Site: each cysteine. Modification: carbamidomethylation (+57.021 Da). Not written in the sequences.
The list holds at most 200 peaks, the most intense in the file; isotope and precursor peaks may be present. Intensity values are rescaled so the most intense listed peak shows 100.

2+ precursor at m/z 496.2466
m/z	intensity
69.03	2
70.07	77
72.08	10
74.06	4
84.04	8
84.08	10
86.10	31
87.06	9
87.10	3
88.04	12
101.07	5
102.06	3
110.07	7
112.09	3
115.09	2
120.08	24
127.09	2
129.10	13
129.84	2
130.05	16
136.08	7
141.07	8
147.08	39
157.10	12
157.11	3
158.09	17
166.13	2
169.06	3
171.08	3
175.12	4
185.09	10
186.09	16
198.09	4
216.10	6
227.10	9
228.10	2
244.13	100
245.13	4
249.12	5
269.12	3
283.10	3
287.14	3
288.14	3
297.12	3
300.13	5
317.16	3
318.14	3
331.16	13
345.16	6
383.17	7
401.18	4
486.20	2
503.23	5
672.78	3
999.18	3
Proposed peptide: NANTFISPQ (0.99)
Modified residues: none | Elemental formula: C43H66N12O15 | Theoretical neutral mass: 990.4771 Da | Error: +1.6 ppm | Intensity explained: 78% | Bond coverage: 6 of 8 | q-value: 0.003 | Protein: Matrix Gla protein (Mgp, P08494) | Protein positions: 39-47 | Observed mass: 990.479 Da | Termini: one end was not made by the enzyme | Order not shown by the fragments: N1-A2, F5-I6
Ion assignments: 244.13 = y_2, 70.07 = immonium P, 147.08 = y_1, 86.10 = immonium L/I, 120.08 = immonium F, 158.09 = a_2, 130.05 = y_1-17, 186.09 = b_2, 331.16 = y_3, 157.10 = internal-SP-28, 185.09 = internal-SP, 227.10 = y_2-17, 87.06 = a_1, 84.04 = immonium Q-17, 383.17 = b_4-18, 216.10 = internal-NT, 101.07 = immonium Q, 249.12 = internal-TF, 300.13 = b_3, 245.13 = y_2+i, 198.09 = internal-NT-18, 74.06 = immonium T, 401.18 = b_4, 87.10 = immonium L/I+i, 283.10 = b_3-17, 269.12 = internal-ANT-18, 169.06 = b_2-17, 287.14 = internal-ANT

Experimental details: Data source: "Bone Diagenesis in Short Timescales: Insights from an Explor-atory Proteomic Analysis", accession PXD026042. The biological material was derived from Rattus rattus. Sample details: material: limb bone; extract: acid-insoluble guanidine hydrochloride extract. Digestion enzyme: trypsin. Note that the instrument was Q Exactive HF.